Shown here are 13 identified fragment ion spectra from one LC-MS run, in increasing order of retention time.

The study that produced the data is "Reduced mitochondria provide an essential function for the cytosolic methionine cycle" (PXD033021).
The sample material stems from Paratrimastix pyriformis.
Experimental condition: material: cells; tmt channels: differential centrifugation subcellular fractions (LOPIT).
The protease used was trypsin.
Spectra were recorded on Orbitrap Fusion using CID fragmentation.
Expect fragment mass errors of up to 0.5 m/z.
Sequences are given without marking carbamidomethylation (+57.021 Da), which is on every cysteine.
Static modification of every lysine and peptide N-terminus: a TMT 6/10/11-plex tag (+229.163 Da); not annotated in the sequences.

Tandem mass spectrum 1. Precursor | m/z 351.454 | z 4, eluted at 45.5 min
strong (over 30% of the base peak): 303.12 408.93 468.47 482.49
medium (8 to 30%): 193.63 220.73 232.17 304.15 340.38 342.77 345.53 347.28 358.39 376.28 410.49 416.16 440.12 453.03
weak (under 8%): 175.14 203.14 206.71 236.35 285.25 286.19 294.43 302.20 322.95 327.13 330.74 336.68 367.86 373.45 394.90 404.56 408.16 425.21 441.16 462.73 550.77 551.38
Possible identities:
1) RIPYGFHQR, high, 99%
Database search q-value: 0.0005 | Precursor neutral mass: 1401.787 Da
Peaks accounted for: y1 175.14; b1++ 193.63; y3++ 220.73; y2 303.12; prec-H2O++++ 347.28; b5++ 408.93; b8+++ 410.49; y3 440.12; y3 isotope 441.16; y7++ 453.03; b6++ 482.49; b7++ 550.77

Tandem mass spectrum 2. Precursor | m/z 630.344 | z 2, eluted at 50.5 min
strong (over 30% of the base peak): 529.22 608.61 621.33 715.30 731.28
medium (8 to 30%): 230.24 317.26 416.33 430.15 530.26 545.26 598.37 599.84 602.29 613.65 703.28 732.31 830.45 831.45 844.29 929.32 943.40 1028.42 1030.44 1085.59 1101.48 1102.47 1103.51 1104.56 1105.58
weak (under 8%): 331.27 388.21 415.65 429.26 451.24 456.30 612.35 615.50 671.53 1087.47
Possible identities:
1) SVEGEPTVGR, high, 99%
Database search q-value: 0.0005 | Precursor neutral mass: 1258.673 Da
Peaks accounted for: b1 317.26; y3 331.27; a2 388.21; b2 416.33; y5 529.22; y5 isotope 530.26; b3 545.26; b4 602.29; prec-H2O++ 621.33; a5 703.28; y7 715.30; b5 731.28; b5 isotope 732.31; y8 844.29; b7 929.32; y9 943.40; b8 1028.42; b9 1085.59

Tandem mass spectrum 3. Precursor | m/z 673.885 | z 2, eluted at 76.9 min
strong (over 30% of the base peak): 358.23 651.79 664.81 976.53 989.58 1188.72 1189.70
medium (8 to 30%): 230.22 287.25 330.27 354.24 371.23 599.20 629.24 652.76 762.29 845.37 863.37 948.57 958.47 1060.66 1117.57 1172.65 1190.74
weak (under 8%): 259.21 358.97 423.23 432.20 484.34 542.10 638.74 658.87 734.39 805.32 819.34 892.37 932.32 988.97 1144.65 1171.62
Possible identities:
1) GAPSGYTLPVR, high, 99%
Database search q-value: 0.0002 | Precursor neutral mass: 1345.755 Da
Peaks accounted for: a1 259.21; b1 287.25; a2 330.27; y3-NH3 354.24; b2 358.23; y3 371.23; y4 484.34; b5 599.20; prec-H2O++ 664.81; a6 734.39; b6 762.29; y7 805.32; b7-H2O 845.37; b7 863.37; y8 892.37; a8 948.57; b8-H2O 958.47; b8 976.53; y9 989.58; y10 1060.66; a10 1144.65; b10 1172.65

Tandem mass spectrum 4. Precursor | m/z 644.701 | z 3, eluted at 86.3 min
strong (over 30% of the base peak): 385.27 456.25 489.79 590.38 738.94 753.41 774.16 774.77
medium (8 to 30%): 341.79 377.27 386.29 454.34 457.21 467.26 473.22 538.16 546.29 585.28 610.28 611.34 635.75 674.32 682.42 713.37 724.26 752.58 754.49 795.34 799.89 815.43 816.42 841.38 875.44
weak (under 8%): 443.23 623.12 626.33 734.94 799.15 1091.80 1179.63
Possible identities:
1) AAAPAAAPGALQAGEAPLR, high, 99%
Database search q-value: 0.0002 | Precursor neutral mass: 1931.081 Da
Peaks accounted for: b6++ 341.79; b7++ 377.27; y3 385.27; y3 isotope 386.29; b3 443.23; b9++ 454.34; y4 456.25; y4 isotope 457.21; b10++ 489.79; b11++ 546.29; y5 585.28; y12++ 590.38; b12++ 610.28; b5 611.34; y13++ 626.33; b14++ 674.32; b6 682.42; y7 713.37; b15++ 738.94; b7 753.41; b7 isotope 754.49; b16++ 774.16; y8 841.38; b11 1091.80; y12 1179.63

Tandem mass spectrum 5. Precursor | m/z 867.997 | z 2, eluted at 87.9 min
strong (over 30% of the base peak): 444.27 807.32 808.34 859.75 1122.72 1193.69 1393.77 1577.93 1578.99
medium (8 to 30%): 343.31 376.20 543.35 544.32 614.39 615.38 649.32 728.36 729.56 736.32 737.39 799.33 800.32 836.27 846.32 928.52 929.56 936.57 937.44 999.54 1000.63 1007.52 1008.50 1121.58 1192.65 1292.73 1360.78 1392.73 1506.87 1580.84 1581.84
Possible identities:
1) LTVANAEASCIK, high, 99%
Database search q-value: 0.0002 | Precursor neutral mass: 1733.979 Da
Peaks accounted for: b1 343.31; y1 376.20; b2 444.27; b3 543.35; b3 isotope 544.32; b4 614.39; y3 649.32; b5 728.36; y4 736.32; b6 799.33; y5 807.32; b7 928.52; y6 936.57; b8 999.54; y7 1007.52; y8 1121.58; y9 1192.65; y11 1392.73

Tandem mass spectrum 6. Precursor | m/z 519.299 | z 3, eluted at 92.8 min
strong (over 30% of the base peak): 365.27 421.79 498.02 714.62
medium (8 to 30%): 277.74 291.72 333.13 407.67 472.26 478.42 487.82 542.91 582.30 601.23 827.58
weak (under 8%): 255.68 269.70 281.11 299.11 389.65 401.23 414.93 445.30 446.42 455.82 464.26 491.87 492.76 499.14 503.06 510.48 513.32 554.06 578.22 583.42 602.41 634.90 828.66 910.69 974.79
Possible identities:
1) NTHM[+15.9949]ILEALIR, high, 99%
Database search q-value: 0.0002 | Precursor neutral mass: 1554.875 Da
Peaks accounted for: b3++ 291.72; b4++ 365.27; y3 401.23; b5++ 421.79; b2 445.30; y4 472.26; b6++ 478.42; y8++ 487.82; b7++ 542.91; b8++ 578.22; b3 582.30; b3 isotope 583.42; y5 601.23; y5 isotope 602.41; b9++ 634.90; y6 714.62; y7 827.58; y7 isotope 828.66

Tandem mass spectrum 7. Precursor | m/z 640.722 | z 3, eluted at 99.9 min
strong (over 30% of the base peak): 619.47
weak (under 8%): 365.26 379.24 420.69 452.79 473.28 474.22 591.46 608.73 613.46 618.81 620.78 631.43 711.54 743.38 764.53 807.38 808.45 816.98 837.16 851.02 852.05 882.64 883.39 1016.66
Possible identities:
1) KGLM[+15.9949]PSQIGVFLR, fairly high, 90%
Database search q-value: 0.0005 | Precursor neutral mass: 1919.144 Da
Peaks accounted for: b3++ 379.24; b4++ 452.79; y9 1016.66

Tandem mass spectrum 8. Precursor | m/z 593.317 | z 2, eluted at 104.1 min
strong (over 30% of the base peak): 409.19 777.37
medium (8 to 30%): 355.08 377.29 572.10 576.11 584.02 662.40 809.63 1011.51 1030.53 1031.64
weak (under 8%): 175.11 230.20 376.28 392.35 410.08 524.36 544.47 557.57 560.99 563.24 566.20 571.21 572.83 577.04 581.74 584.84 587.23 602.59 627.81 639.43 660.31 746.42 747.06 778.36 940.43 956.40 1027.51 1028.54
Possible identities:
1) FWVDYAR, high, 99%
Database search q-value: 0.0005 | Precursor neutral mass: 1184.619 Da
Peaks accounted for: y1 175.11; b1 377.29; y3 409.19; y3 isotope 410.08; y4 524.36; b2 563.24; prec-H2O++ 584.02; b3 662.40; b4 777.37; b4 isotope 778.36; b5 940.43; b6 1011.51

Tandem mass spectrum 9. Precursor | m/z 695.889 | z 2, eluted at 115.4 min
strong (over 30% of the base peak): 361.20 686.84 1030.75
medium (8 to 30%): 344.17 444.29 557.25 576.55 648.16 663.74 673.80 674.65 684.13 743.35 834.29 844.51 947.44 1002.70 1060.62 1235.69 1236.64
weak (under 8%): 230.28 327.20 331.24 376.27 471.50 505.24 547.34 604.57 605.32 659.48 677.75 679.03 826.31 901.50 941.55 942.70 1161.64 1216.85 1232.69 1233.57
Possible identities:
1) TILWTGEWR, high, 99%
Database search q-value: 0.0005 | Precursor neutral mass: 1389.763 Da
Peaks accounted for: b1 331.24; y2-NH3 344.17; y2 361.20; b2 444.29; y4 547.34; b3 557.25; y5 648.16; prec-H2O++ 686.84; b4 743.35; b5-H2O 826.31; y6 834.29; b5 844.51; b6 901.50; y7 947.44; b7 1030.75; y8 1060.62; b8 1216.85

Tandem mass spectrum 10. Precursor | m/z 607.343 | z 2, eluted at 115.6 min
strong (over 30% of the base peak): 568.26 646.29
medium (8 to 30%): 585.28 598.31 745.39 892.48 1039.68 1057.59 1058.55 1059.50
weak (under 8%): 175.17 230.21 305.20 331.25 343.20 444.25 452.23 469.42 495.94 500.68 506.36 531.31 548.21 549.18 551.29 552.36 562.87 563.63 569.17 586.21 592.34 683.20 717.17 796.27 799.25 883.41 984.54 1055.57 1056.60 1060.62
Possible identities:
1) TSLDVFFR, high, 99%
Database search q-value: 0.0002 | Precursor neutral mass: 1212.671 Da
Peaks accounted for: y1 175.17; y2-NH3 305.20; b1 331.25; y3-NH3 452.23; b3 531.31; y4-NH3 551.29; y4 568.26; y4 isotope 569.17; prec-H2O++ 598.31; b4 646.29; b5 745.39; y7 883.41; b6 892.48; b7 1039.68

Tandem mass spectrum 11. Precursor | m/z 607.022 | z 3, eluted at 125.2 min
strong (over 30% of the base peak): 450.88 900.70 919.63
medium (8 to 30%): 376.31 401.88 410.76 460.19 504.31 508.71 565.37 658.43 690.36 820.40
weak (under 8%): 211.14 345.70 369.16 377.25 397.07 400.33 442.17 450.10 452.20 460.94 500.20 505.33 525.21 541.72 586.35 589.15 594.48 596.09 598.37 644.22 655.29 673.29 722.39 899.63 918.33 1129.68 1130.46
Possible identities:
1) EVGGTFVPLWQK, high, 99%
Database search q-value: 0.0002 | Precursor neutral mass: 1818.044 Da
Peaks accounted for: y3++ 345.70; y1 376.31; y1 isotope 377.25; b6-H2O++ 401.88; b6++ 410.76; y5++ 450.88; b7++ 460.19; y2 504.31; y2 isotope 505.33; b8++ 508.71; b9++ 565.37; b10++ 658.43; y3 690.36; b6 820.40; y5 900.70; b7 919.63; b9 1129.68

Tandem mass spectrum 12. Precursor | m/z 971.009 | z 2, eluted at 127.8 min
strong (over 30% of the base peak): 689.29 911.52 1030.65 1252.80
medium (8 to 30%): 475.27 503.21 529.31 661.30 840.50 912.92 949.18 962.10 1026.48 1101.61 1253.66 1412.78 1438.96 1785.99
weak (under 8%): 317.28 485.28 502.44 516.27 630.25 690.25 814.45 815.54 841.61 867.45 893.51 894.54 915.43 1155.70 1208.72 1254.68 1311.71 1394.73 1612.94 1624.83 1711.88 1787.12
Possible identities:
1) SWWPEDAPLTPVTGR, high, 99%
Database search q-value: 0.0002 | Precursor neutral mass: 1940.003 Da
Peaks accounted for: b1 317.28; a2 475.27; b2-H2O 485.28; b2 503.21; y5 529.31; y6 630.25; a3 661.30; b3 689.29; b3 isotope 690.25; y8 840.50; y8 isotope 841.61; y9-H2O 893.51; y9 911.52; b5 915.43; prec-H2O++ 962.10; y10 1026.48; b6 1030.65; b7 1101.61; y11 1155.70; y12 1252.80; y12 isotope 1253.66; b9 1311.71; b10-H2O 1394.73; b10 1412.78; y13 1438.96; y14 1624.83

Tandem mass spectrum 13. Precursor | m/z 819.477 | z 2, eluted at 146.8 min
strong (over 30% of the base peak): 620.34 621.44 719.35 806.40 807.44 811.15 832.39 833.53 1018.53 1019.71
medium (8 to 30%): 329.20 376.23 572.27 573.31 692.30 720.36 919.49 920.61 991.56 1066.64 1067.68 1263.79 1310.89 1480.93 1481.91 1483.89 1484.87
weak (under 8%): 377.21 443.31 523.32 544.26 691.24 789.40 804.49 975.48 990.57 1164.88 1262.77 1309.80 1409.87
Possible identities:
1) VNEFLWPFK, high, 99%
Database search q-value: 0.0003 | Precursor neutral mass: 1636.939 Da
Peaks accounted for: b1 329.20; y1 376.23; y1 isotope 377.21; b2 443.31; y2 523.32; a3 544.26; b3 572.27; b3 isotope 573.31; y3 620.34; y3 isotope 621.44; b4 719.35; b4 isotope 720.36; y4-NH3 789.40; a5 804.49; y4 806.40; b5 832.39; y5 919.49; a6 990.57; b6 1018.53; y6 1066.64; b8 1262.77; y8 1309.80